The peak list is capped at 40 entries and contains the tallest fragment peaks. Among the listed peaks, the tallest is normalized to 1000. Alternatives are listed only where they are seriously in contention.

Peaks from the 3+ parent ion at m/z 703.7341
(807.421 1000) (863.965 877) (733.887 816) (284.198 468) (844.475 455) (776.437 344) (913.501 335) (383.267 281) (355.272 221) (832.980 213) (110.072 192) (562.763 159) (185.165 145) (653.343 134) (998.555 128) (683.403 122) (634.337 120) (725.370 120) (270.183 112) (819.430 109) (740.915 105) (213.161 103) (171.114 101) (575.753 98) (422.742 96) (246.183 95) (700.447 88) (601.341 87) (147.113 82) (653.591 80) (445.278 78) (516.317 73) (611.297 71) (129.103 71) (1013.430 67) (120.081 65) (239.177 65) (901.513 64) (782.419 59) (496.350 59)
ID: LGLVIFPPRDDADALAAQVK
Reliability: 99%
Modified residues: none
Molecular formula: C96H157N25O28
Explained intensity: 66%
Backbone bonds with an ion: 10 of 19
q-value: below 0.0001
From protein: Peptidyl-prolyl cis-trans isomerase domain protein (DVU_1901, Q72AT9)
Organism: Nitratidesulfovibrio vulgaris
Measured neutral mass: 2108.180 Da
Order not shown by the fragments: P7-L15, A17-Q18
Labelled peaks:
147.113: y(1) +K
246.183: y(2) +V
445.278: y(4) +AQ
516.317: y(5) +A
733.887: y(14)++
807.421: y(15)++ +F
863.965: y(16)++ +I
913.501: y(17)++ +V
998.555: y(19)++ +GL
171.114: b(2) +LG
284.198: b(3) +L
383.267: b(4) +V
496.350: b(5) +I
129.103: y(1)-H2O
725.370: y(14)-NH3++
355.272: a(4)
185.165: int LV-CO
213.161: int LV
270.183: int GLV
120.081: imm(F)

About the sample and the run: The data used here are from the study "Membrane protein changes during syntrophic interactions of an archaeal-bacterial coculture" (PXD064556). Species in the dataset: Nitratidesulfovibrio vulgaris str. Hildenborough and Methanococcus maripaludis S2. Recorded for this sample: material: whole cells; medium: CCMA medium, anaerobic, 37 °C; time: stationary phase. The protein sample was treated with trypsin for digestion. These are HCD spectra acquired on Orbitrap Exploris 480.